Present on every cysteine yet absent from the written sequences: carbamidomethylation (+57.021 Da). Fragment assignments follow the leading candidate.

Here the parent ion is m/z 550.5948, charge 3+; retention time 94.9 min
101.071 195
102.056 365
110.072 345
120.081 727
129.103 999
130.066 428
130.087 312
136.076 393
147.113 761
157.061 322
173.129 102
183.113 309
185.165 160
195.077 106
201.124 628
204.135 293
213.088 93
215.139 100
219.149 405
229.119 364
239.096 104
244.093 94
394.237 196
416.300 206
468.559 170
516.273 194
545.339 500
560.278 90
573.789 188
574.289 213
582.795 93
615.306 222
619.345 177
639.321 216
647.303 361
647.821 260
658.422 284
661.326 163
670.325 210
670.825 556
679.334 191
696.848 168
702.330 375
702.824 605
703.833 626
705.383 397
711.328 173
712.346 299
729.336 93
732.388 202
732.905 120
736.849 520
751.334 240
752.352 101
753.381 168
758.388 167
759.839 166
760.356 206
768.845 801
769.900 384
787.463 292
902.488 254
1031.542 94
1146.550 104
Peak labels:
101.071 → imm Q
102.056 → imm E
129.103 → y1-H2O
130.087 → y1-NH3
147.113 → y1
201.124 → a2
229.119 → b2
394.237 → y6^2
416.300 → y3
516.273 → y8^2
545.339 → y4
573.789 → y9^2
574.289 → y9^2 13C
615.306 → y10-CH4SO^2
647.303 → y10^2
658.422 → y5
679.334 → y11-CH4SO^2
702.330 → y11-H2O^2
702.824 → y11-NH3^2
711.328 → y11^2
736.849 → y12-CH4SO^2
759.839 → y12-H2O^2
768.845 → y12^2
787.463 → y6
902.488 → y7
1031.542 → y8
1146.550 → y9
Ranked matches:
1) LDQM[+15.9949]DEDELERLK (0.99)
Elemental formula: C67H112N18O28S
Theoretical neutral mass: 1648.7614 Da
Precursor mass error: +0.7 ppm
Explained intensity: 51%
Bonds covered: 11 of 12
Measured neutral mass: 1648.763 Da
Order not shown by the fragments: R11-L12

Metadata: The sample was obtained from Homo sapiens. Experimental condition: method: Q Exactive, LC-MS/MS. Digestion was done with trypsin. Frag. method: HCD.